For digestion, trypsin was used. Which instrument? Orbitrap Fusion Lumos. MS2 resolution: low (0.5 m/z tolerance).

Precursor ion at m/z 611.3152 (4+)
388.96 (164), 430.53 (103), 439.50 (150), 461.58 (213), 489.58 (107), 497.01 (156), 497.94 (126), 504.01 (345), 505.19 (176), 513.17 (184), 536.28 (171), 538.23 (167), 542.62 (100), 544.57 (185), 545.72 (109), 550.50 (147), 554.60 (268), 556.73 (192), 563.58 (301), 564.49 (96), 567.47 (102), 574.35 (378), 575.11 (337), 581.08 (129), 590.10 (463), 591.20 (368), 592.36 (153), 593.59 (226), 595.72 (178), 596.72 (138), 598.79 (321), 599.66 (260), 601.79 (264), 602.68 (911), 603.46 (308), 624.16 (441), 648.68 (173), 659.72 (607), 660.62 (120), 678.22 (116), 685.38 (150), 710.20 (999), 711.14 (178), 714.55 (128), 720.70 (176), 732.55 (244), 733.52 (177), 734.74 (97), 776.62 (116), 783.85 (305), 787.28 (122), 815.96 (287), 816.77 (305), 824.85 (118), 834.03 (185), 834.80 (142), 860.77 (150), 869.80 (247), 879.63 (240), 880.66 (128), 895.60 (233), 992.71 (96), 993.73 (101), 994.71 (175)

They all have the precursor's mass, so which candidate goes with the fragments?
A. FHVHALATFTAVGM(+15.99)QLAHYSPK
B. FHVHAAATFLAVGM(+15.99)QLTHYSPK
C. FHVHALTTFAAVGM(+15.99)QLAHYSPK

FHVHALATFTAVGM(+15.99)QLAHYSPK, option A. Matched b and y ions: 19 for A, 6 for B and 12 for C.

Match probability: 0.99
Ions assigned:
  624.16 y11++
  659.72 y12++
  710.20 y13++
  783.85 y14++
  834.03 y15++
  388.96 b7++
  563.58 b10++
  598.79 b11++
  648.68 b12++